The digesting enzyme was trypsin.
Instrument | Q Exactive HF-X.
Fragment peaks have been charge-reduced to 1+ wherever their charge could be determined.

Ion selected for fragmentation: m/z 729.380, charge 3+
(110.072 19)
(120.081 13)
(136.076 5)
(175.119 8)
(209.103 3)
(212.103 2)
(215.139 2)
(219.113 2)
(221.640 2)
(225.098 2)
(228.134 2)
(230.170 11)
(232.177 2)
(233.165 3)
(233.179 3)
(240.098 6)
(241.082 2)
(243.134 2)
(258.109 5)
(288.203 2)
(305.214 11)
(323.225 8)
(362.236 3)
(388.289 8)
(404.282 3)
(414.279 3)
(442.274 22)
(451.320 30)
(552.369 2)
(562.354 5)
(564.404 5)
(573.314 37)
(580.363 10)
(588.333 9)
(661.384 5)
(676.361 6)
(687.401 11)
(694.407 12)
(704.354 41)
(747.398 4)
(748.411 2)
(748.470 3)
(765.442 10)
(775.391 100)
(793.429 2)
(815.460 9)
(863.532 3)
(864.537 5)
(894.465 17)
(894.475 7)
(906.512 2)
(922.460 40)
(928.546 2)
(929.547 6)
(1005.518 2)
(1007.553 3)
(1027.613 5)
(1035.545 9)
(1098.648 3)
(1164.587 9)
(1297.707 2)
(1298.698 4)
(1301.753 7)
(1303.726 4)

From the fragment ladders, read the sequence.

The precursor sits at m/z 729.380 with charge 3+, so the neutral mass is 2185.118 Da.

The y ladder begins at 19.018 (water plus a proton) and is read from the C-terminus:
y1 451.320: +432.302 = K(+304.21)
y2 580.363: +129.043 = E
y3 694.407: +114.044 = N
y4 765.442: +71.035 = A
Between the last y ion and the whole peptide (MH+): 1420.68 = a gap that this step does not resolve

Here is the b series, read from the N-terminus and starting from a proton (1.007):
b1 442.274: +441.267 = H with the terminal +304.21
b2 573.314: +131.040 = M
b3 704.354: +131.040 = M
b4 775.391: +71.037 = A
b5 922.460: +147.069 = F
b6 1035.545: +113.085 = L/I
b7 1164.587: +129.042 = E

b 1164.587 plus y 765.442 differs from the neutral mass plus two protons by 257.10 = a gap that fits A + W, or E + Q (order open)

So far the sequence reads [TMTpro]-HMMAFLE[257.10 Da]ANEK[TMTpro], with masses in place of the unread parts. Any L could be I.

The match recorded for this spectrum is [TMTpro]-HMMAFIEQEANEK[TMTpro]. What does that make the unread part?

Gap 257.10 -> QE (257.101)
Peptide mass: 2185.116 Da (calculated).

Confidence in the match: confident
Peak assignments:
110.072,immonium H
120.081,immonium F
215.139,int IE-CO
219.113,int AF
221.640,b1²⁺
240.098,int EQ-H2O
243.134,int IE
258.109,int EQ
305.214,tag ion
414.279,a1
442.274,b1
451.320,y1
562.354,y2-H2O
573.314,b2
580.363,y2
676.361,a3
694.407,y3
704.354,b3
747.398,a4
748.411,y4-NH3
765.442,y4
775.391,b4
894.465,a5
922.460,b5
1005.518,y6-NH3
1007.553,a6
1035.545,b6
1164.587,b7